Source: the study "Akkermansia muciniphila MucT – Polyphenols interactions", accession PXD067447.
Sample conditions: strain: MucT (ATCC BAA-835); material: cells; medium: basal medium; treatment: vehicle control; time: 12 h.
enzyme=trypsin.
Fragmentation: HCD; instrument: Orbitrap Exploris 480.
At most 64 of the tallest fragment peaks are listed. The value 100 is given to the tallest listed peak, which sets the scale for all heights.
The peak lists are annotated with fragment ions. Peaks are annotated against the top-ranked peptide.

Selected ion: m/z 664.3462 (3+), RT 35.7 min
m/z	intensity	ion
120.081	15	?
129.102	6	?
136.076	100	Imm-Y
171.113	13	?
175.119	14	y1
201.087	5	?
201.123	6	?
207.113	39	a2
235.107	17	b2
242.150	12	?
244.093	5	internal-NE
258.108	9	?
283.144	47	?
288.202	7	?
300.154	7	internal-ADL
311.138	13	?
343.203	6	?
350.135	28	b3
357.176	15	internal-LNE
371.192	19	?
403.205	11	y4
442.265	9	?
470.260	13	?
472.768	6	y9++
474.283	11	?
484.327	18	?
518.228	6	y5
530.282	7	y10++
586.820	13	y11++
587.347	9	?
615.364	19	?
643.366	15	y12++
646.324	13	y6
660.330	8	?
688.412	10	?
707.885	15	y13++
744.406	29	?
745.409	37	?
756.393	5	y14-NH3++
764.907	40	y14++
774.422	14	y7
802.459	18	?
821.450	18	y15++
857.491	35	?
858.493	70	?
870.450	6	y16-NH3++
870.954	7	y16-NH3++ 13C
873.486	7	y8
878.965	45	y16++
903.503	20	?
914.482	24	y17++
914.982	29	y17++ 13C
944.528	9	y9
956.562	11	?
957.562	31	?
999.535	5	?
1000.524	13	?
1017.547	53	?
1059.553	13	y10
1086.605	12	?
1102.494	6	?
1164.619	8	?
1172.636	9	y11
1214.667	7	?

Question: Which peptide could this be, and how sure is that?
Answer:
#1 YADLNELLDAVKKDNGGR: 0.99
Probably mixed in: LGAEVLEMPVIR, 2+, precursor 663.88. Ions: b2 171.11, b3 242.15, y2 288.20, b4 371.19, b5 470.26, y4 484.33, y5 615.36, y6 744.41, y7 857.49, y8 956.56